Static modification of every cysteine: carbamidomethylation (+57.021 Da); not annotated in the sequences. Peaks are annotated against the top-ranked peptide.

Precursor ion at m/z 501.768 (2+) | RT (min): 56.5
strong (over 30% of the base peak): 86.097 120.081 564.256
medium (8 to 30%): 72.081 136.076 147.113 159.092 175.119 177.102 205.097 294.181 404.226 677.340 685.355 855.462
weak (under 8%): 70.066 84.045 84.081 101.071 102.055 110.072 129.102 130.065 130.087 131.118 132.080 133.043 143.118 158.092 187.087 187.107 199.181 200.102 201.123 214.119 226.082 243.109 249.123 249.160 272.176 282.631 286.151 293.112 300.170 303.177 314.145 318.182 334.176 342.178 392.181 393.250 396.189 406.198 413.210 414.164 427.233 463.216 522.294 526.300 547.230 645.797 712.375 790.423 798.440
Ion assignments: 147.11 = y1+ +K, 294.18 = y2+ +F, 393.25 = y3+ +V, 522.29 = y4+ +E, 685.36 = y5+ +Y, 798.44 = y6+ +L, 855.46 = y7+ +G, 205.10 = b2+ +FG, 318.18 = b3+ +L, 129.10 = y1-H2O+, 130.09 = y1-NH3+, 334.18 = y5-H2O++, 187.09 = b2-H2O+, 300.17 = b3-H2O+, 177.10 = a2+, 293.11 = internal YE, 392.18 = internal YEV, 406.20 = internal LYE, 463.22 = internal GLYE, 72.08 = imm V, 84.05 = imm E-H2O, 84.08 = imm K-NH3, 86.10 = imm L/I, 102.06 = imm E, 120.08 = imm F, 136.08 = imm Y
Proposed peptide: FGLYEVFK - 99%
Theoretical neutral mass: 1001.5222 Da
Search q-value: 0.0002
Neutral mass: 1001.521 Da
Order not fixed by the main ion series: none

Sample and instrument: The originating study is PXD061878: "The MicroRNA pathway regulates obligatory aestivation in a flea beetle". Derived from Psylliodes chrysocephalus. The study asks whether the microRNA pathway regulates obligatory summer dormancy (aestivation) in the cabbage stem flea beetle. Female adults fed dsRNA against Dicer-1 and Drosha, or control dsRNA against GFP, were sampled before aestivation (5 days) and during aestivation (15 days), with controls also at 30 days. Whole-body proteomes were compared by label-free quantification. Conditions of this sample: material: whole body, adult females (pool of 4). Digestion protease: trypsin. Data were collected with HCD fragmentation on Q Exactive.